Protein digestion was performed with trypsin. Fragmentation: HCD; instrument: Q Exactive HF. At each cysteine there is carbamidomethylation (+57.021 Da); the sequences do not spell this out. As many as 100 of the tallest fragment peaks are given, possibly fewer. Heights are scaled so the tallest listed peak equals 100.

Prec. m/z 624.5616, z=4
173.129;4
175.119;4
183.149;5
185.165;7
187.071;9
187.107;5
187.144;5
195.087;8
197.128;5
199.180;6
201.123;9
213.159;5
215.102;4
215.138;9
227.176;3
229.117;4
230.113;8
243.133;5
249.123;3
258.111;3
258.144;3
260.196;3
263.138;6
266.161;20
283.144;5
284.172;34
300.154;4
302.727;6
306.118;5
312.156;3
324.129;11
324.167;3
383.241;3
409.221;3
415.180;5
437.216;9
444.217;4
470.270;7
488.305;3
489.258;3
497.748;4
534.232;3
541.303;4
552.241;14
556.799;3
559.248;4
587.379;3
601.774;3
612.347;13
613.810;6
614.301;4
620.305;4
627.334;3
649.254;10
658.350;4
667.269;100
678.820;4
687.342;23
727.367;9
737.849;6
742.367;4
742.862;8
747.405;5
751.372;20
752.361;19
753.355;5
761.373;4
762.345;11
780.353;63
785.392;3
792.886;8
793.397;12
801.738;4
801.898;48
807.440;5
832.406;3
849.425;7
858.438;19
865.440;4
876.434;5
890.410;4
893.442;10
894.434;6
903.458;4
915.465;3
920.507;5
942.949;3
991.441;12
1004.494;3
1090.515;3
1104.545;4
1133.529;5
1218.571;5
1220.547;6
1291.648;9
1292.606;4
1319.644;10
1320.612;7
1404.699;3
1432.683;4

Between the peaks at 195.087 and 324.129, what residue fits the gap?
Between the peaks lies a gap of 129.042, matching glutamate (E), for which the residue mass is 129.043.

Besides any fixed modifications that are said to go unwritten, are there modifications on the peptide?
No, there is none to report.

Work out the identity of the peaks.
187.071,internal-GE
187.107,internal-SV
187.144,internal-LT-CO
195.087,b2
197.128,internal-LT-H2O
199.180,internal-IL-CO
201.123,internal-LD-CO
215.102,internal-VD
215.138,internal-LT
227.176,internal-IL
229.117,internal-LD
230.113,internal-TQ
243.133,y7+++
258.144,internal-ASV
266.161,y2-H2O
284.172,y2
300.154,internal-GEL
306.118,b3-H2O
324.129,b3
324.167,internal-SVH
383.241,y3
409.221,a4
415.180,internal-GELD
437.216,b4
470.270,y4
497.748,b9++
534.232,b5-H2O
541.303,y5
552.241,b5
612.347,y6
613.810,y11++
620.305,precursor-NH3++++
649.254,b6-H2O
667.269,b6
678.820,y12-NH3++
687.342,y12++
727.367,y7
742.367,y13-H2O++
742.862,y13-NH3++
751.372,y13++
752.361,a7
762.345,b7-H2O
780.353,b7
792.886,y14-H2O++
793.397,y14-NH3++
801.898,y14++
832.406,precursor+++
849.425,y15-H2O++
858.438,y15++
865.440,a8
893.442,b8
1104.545,b10-H2O

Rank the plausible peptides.
HGELDDILTQFDREVDAASVHK, high

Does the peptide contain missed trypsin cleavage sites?
1, C-terminal to R13.